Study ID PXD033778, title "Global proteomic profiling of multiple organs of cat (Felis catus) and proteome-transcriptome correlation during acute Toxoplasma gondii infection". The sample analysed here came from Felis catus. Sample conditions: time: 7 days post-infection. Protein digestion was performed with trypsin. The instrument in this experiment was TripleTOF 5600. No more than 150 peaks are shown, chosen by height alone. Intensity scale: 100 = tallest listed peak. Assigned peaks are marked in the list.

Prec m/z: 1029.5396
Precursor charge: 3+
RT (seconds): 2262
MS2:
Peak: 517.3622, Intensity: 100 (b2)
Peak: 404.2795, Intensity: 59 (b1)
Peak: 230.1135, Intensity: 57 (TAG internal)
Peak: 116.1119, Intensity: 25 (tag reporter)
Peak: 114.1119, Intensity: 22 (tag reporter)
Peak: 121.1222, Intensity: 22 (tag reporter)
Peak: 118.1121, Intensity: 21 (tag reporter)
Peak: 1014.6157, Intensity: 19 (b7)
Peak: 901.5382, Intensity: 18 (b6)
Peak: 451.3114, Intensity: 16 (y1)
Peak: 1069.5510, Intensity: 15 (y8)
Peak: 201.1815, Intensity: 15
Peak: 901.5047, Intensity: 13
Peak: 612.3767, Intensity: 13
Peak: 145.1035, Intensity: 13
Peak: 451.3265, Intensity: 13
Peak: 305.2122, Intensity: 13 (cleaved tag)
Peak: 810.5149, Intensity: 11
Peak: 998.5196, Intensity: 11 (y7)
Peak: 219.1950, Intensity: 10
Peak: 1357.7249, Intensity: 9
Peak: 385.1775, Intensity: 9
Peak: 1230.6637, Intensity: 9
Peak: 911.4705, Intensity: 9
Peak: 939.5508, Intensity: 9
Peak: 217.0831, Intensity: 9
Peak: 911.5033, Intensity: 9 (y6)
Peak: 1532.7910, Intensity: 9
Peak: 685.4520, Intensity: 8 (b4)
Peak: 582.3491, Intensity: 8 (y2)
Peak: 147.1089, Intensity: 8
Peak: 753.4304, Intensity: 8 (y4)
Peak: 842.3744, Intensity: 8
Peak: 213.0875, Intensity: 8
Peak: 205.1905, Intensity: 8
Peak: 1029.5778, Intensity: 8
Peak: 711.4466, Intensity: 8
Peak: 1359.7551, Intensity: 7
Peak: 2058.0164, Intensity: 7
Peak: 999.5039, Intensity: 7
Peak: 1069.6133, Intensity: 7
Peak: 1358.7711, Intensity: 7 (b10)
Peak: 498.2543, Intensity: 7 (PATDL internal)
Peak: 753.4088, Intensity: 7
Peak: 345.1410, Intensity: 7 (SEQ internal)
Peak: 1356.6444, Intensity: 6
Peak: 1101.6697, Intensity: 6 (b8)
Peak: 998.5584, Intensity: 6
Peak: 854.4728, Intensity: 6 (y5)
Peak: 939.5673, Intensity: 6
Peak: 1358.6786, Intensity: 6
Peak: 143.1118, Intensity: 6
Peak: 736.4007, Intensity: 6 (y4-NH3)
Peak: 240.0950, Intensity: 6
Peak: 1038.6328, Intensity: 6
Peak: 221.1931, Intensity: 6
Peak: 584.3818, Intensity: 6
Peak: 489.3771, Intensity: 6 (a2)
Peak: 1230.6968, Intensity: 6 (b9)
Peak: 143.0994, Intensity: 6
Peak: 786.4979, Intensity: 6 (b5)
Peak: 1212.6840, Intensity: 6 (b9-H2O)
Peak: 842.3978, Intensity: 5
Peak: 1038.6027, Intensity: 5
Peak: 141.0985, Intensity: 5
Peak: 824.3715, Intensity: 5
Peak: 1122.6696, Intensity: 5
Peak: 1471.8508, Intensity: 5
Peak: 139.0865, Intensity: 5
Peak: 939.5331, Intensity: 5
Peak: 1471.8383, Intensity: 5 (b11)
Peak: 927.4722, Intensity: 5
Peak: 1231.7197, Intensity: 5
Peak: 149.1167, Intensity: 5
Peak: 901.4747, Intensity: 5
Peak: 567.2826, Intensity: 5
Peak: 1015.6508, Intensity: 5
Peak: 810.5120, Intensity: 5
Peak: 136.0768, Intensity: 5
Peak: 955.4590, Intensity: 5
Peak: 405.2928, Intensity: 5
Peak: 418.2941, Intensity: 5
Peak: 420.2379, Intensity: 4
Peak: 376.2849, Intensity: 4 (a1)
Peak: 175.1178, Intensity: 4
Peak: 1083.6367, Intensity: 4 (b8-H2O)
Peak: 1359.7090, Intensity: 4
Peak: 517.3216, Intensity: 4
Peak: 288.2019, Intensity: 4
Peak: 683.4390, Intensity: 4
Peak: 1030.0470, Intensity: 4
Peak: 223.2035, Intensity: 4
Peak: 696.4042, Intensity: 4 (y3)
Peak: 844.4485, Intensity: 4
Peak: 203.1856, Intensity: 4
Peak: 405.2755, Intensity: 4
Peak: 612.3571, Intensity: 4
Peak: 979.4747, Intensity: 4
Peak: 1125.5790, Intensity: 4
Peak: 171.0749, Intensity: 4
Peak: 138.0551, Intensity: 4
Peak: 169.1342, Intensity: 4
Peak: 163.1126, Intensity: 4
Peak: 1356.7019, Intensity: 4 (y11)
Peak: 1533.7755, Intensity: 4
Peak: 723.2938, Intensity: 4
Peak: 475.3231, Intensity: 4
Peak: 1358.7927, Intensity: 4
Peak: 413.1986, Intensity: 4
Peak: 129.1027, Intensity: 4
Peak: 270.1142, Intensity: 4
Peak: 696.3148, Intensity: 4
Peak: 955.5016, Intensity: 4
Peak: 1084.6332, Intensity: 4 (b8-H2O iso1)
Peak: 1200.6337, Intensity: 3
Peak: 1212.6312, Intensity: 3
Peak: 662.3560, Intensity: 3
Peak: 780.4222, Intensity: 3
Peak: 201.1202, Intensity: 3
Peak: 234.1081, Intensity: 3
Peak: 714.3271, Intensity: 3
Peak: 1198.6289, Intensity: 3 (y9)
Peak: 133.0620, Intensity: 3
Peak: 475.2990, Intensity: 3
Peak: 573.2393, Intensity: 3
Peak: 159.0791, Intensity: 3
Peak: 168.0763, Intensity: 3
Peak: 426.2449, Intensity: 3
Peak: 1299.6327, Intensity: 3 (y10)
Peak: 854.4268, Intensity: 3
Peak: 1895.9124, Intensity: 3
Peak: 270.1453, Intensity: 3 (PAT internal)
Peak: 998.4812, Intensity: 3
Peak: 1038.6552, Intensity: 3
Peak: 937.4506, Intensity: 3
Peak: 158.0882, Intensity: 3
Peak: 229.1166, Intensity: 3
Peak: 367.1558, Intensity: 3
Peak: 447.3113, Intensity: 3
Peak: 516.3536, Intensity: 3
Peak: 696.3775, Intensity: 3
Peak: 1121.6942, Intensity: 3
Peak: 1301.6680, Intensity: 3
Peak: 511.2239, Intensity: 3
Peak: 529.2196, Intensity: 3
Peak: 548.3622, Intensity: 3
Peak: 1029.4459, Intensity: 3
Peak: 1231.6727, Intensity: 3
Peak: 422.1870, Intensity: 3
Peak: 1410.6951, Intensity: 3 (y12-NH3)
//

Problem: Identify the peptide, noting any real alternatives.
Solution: [iTRAQ8plex]-VIPATDLSEQISTAGTEASGTGNMK[iTRAQ8plex]
ID confidence: 0.99
Runners-up: none

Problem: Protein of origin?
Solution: Alpha-1,4 glucan phosphorylase (PYGL, A0ABI7WQR6), residues 657 to 681.

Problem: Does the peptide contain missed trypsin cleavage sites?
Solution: No missed sites.

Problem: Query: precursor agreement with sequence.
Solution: With a calculated m/z of 1029.5427, the error comes to -3.0 ppm.